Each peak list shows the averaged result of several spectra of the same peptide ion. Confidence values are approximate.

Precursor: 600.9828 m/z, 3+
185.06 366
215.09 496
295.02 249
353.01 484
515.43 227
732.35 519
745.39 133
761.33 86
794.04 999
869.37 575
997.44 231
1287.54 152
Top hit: LAGSAEEIAADEELVKR
Est. probability: 60%
What each peak is:
185.06 → b_2
515.43 → y_4

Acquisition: The sample analysed here came from Zea mays. Acquired with HCD fragmentation. MS2 resolution: low (0.5 m/z tolerance).